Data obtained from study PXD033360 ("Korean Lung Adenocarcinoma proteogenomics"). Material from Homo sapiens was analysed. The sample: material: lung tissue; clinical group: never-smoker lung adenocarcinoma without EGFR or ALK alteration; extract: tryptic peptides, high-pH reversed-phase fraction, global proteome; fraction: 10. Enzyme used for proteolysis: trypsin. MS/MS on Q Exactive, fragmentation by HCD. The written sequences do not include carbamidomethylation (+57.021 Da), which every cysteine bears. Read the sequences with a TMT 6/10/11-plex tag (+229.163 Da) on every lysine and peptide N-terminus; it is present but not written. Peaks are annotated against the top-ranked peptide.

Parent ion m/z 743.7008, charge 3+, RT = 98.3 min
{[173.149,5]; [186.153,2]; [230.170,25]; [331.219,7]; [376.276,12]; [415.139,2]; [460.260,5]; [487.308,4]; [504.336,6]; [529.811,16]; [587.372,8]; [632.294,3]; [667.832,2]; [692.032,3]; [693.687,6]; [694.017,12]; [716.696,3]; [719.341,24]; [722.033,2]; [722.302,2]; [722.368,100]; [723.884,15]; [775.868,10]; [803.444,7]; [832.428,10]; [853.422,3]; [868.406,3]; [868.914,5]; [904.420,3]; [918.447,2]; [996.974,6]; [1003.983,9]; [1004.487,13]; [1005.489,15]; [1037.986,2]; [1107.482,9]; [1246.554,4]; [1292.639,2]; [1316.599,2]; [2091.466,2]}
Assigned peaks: y1 (376.276) | y2 (504.336) | b1 (331.219) | b2 (460.260) | b5 (719.341) | b6 (832.428) | b8 (1107.482) | b9++ (632.294) | y2-NH3 (487.308) | y3-CH4SO (587.372) | y5-CH4SO (803.444) | b9-NH3 (1246.554) | precursor-CH4SO+++ (722.368) | intact tag (230.170)
Sequence: TEGSDLCDRVSEM[Oxidation]QK
Confidence: almost certain, 99%
Mods: oxidation on M13; Calculated mass: 2228.0819 Da; Explained intensity: 61%; Bond coverage: 8 of 14; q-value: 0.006; Taxon: Homo sapiens; Neutral mass: 2228.081 Da